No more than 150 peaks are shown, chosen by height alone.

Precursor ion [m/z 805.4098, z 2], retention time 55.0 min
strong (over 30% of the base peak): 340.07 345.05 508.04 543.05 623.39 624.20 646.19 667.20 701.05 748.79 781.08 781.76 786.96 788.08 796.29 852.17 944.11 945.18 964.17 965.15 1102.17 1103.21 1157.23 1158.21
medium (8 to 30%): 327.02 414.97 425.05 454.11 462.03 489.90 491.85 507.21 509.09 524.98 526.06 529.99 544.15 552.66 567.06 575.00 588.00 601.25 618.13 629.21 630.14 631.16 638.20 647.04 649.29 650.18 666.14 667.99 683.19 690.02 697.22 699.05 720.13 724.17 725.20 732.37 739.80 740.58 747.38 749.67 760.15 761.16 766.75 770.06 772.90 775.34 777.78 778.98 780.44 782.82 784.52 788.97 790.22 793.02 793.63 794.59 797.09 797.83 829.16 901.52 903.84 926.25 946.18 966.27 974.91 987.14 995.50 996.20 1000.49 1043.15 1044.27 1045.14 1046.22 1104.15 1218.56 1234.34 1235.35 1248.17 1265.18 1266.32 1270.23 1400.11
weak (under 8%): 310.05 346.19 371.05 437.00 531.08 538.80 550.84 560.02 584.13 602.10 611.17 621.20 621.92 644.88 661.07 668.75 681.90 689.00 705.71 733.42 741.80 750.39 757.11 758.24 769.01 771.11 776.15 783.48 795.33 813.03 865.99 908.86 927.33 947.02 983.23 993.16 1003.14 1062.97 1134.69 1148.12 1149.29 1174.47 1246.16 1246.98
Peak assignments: 748.79 is y13 2+, 944.11 is y8, 508.04 is y4, 623.39 is y5, 781.08 is y7, 1102.17 is b10, 796.29 is precursor-H2O 2+, 1157.23 is y10, 345.05 is y3, 1103.21 is b10 iso1, 340.07 is b3, 1158.21 is y10 iso1, 666.14 is b6, 1043.15 is y9, 509.09 is y4 iso1, 649.29 is b6-NH3, 724.17 is y6, 1044.27 is y9 iso1, 567.06 is b5, 1270.23 is y11, 425.05 is a4, 638.20 is a6, 829.16 is b7, 650.18 is b6-NH3 iso1, 725.20 is y6 iso1, 327.02 is y3-H2O
Proposed sequence: LPELNVYGTDYPTK
Posterior probability: 99%
Calculated monoisotopic mass: 1608.8035 Da
Precursor mass error: +0.9 ppm

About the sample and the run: Enzyme used for proteolysis: trypsin. Fragmentation used: CID. Expect fragment mass errors of up to 0.5 m/z.